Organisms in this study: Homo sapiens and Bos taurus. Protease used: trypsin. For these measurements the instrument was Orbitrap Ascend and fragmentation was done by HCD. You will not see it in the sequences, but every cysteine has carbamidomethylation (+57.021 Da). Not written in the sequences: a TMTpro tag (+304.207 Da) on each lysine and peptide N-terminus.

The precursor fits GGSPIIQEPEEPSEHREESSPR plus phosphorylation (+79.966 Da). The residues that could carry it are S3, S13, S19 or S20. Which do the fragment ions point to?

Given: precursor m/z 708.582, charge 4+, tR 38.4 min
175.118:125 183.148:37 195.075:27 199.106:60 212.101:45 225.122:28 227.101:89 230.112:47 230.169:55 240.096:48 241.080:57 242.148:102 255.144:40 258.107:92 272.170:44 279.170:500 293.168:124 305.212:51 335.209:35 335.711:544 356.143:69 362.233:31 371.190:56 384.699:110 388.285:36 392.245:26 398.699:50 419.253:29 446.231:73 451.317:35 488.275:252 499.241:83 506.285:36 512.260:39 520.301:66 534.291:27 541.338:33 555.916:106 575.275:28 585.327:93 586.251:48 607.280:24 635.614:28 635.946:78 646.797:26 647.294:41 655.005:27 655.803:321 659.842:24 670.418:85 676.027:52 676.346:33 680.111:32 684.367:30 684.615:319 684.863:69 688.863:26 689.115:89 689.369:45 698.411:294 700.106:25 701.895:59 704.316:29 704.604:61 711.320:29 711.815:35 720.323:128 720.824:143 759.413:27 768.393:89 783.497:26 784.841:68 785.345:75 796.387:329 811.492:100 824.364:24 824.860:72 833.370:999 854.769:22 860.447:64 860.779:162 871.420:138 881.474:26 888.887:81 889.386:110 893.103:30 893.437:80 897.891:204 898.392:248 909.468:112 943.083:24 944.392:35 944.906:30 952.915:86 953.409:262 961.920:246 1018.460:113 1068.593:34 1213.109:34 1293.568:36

A modification at S3 accounts for y11(2+) at 655.803, b5 at 796.387 and y14(2+) at 833.370, whereas one at S13 does not. For y11(2+) at 655.803, b5 at 796.387 and y14(2+) at 833.370, S3 gives a match and placement on S19 gives none. ion(s): y11(2+) at 655.803, b5 at 796.387 and y14(2+) at 833.370 | fits: S3 | does not fit: S20. The site is S3, and the peptide is written GGS[Phospho]PIIQEPEEPSEHREESSPR.

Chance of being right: 99%
Assignments: 175.12 (y1) | 272.17 (y2) | 446.23 (y4) | 575.28 (y5) | 704.32 (y6) | 499.24 (y8(2+)) | 607.28 (y10(2+)) | 655.80 (y11(2+)) | 720.32 (y12(2+)) | 784.84 (y13(2+)) | 833.37 (y14(2+)) | 555.92 (y14(3+)) | 897.89 (y15(2+)) | 961.92 (y16(2+)) | 1018.46 (y17(2+)) | 362.23 (b1) | 419.25 (b2) | 586.25 (b3) | 796.39 (b5) | 909.47 (b6) | 255.14 (y2-NH3) | 1293.57 (y11-NH3) | 646.80 (y11-H2O(2+)) | 647.29 (y11-NH3(2+)) | 711.32 (y12-H2O(2+)) | 711.82 (y12-NH3(2+)) | 824.36 (y14-H2O(2+)) | 824.86 (y14-NH3(2+)) | 888.89 (y15-H2O(2+)) | 889.39 (y15-NH3(2+)) | 952.92 (y16-H2O(2+)) | 953.41 (y16-NH3(2+)) | 488.28 (b3-H3PO4) | 585.33 (b4-H3PO4) | 698.41 (b5-H3PO4) | 811.49 (b6-H3PO4) | 1068.59 (b8-H3PO4) | 768.39 (a5) | 881.47 (a6) | 199.11 (int. EP-CO) | 227.10 (int. EP) | 230.11 (int. QE-CO) | 240.10 (int. QE-H2O) | 242.15 (int. IQ) | 258.11 (int. QE) | 356.14 (int. EPE) | 371.19 (int. IQE) | 305.21 (intact tag) | 720.82 (y12(2+)+i) | 785.35 (y13(2+)+i) | 898.39 (y15(2+)+i)